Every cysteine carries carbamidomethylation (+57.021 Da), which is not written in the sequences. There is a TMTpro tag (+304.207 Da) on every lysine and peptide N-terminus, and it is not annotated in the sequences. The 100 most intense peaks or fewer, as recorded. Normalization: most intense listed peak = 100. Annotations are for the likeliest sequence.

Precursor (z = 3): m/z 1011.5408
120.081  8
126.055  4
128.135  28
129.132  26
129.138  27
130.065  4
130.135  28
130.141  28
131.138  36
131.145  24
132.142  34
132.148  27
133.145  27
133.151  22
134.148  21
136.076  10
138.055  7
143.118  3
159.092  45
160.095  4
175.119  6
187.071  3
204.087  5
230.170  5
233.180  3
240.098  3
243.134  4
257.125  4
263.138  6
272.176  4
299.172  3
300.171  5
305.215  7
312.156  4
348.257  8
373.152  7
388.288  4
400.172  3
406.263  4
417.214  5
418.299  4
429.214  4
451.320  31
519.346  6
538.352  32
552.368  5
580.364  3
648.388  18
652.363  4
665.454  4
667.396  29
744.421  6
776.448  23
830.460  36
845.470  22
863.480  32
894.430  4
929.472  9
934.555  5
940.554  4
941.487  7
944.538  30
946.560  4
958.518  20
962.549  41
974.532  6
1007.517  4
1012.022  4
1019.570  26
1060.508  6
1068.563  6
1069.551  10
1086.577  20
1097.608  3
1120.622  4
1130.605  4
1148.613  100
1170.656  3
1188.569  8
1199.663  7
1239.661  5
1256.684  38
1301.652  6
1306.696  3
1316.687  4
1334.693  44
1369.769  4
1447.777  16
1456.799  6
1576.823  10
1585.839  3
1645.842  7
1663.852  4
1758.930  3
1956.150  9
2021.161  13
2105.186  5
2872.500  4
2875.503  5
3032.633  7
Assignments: y1 (451.320), y2 (538.352), y3 (667.396), y4 (830.460), y5 (958.518), y6 (1086.577), y7 (1199.663), y8 (1256.684), y9 (1369.769), y10 (1456.799), y11 (1585.839), b1 (406.263), b2 (519.346), b3 (648.388), b4 (776.448), b5 (863.480), b6 (962.549), b7 (1019.570), b8 (1148.613), b9 (1334.693), b10 (1447.777), b11 (1576.823), b12 (1663.852), y5-NH3 (941.487), y6-H2O (1068.563), y6-NH3 (1069.551), y8-NH3 (1239.661), b5-H2O (845.470), b6-H2O (944.538), b8-H2O (1130.605), b9-H2O (1316.687), b12-H2O (1645.842), b13-H2O (1758.930), a6 (934.555), a8 (1120.622), a9 (1306.696), internal-GE (187.071), internal-LE (243.134), internal-QQ (257.125), internal-WL-CO (272.176), internal-GLQ (299.172), internal-WL (300.171), internal-GEW (373.152), internal-EWL (429.214), immonium Y (136.076), immonium W (159.092), intact tag (305.215), reporter ion (128.135), reporter ion (129.132), reporter ion (129.138), reporter ion (130.135), reporter ion (130.141), reporter ion (131.138), reporter ion (131.145), reporter ion (132.142), reporter ion (132.148), reporter ion (133.145), reporter ion (133.151), reporter ion (134.148), immonium W isotope (160.095)
Proposed sequence: TLEQSVGEWLESIGLQQYESK 0.99
Theoretical neutral mass: 3031.5999 Da
Intensity explained: 84%
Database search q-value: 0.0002
From protein: Ankyrin repeat and sterile alpha motif domain containing 1A (Anks1a, A0A8I6AJG9)
Position in protein: 690-710
Organism: Rattus norvegicus
Observed mass: 3031.601 Da
Stretches of unproven order: none

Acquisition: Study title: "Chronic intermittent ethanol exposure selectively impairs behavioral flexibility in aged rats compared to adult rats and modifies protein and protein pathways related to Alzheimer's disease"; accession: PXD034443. Sample source (organism): Rattus norvegicus. The sample: material: hippocampus; time: aged (70 weeks old at start); tmt mix: ethanol gavage and water gavage rats; fraction: 7. Digested with trypsin. Mass spectrometer used: Q Exactive HF.